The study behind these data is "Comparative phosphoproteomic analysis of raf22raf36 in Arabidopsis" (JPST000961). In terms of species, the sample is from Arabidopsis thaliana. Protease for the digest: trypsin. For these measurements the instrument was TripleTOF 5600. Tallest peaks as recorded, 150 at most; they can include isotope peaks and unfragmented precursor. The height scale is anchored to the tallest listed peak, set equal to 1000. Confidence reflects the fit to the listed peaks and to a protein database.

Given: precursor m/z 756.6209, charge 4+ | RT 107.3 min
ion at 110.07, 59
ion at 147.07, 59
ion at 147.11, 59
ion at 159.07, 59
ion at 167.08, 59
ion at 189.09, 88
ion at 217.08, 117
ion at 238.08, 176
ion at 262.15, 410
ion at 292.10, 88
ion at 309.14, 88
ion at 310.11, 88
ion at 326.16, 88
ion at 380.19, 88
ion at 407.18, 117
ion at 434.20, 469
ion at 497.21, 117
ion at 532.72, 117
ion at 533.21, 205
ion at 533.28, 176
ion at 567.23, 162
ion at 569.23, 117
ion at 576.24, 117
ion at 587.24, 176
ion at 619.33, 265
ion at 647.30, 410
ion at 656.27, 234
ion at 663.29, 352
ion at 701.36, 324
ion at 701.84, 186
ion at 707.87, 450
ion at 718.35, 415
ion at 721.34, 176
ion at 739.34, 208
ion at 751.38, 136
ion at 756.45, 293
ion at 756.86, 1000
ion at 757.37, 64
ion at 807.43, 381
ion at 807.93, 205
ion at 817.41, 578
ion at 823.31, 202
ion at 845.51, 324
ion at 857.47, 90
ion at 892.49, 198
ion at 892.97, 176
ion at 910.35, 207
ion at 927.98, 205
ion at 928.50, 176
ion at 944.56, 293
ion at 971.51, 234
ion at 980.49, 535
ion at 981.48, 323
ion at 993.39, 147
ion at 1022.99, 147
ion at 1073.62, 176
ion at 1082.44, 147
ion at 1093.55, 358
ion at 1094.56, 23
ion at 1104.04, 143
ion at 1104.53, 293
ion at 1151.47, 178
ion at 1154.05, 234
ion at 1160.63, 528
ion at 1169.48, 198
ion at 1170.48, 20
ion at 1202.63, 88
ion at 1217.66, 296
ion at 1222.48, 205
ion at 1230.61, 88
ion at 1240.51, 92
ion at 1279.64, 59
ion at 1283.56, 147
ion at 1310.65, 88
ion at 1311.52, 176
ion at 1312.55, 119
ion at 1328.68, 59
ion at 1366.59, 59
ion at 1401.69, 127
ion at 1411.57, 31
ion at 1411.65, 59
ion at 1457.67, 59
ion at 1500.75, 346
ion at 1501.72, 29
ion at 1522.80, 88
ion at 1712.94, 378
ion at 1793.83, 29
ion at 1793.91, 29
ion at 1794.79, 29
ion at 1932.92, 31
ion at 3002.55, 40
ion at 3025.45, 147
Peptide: DTYRDDGSTASAAVLVGNHLYVANVGDSR 99%
Modifications: none
Molecular formula: C127H199N39O47
Monoisotopic mass: 3022.4381 Da
Error: +5.4 ppm
Neutral mass: 3022.454 Da
Stretches of unproven order: D1-T2, Y3-G7, T9-A10, G17-N18, N24-V25, G26-D27, S28-R29
Interpreted peaks:
* 189.09 = a2
* 217.08 = b2
* 262.15 = y2
* 434.20 = y4
* 532.72 = b10-18^2+
* 533.21 = b10-17^2+
* 576.24 = b11-18^2+
* 647.30 = y6
* 656.27 = b13^2+
* 701.36 = y13^2+
* 718.35 = y7
* 807.43 = y15^2+
* 817.41 = y8
* 823.31 = b7
* 892.49 = y17^2+
* 910.35 = b8
* 927.98 = y18^2+
* 971.51 = y19^2+
* 980.49 = y9
* 993.39 = b9-18
* 1082.44 = b10
* 1093.55 = y10
* 1094.56 = y10 13C
* 1104.04 = b21^2+
* 1151.47 = b11-18
* 1169.48 = b11
* 1170.48 = b11 13C
* 1222.48 = b12-18
* 1230.61 = y11
* 1240.51 = b12
* 1283.56 = a13
* 1311.52 = b13
* 1401.69 = y13
* 1500.75 = y14
* 1712.94 = y16
* 1793.83 = b18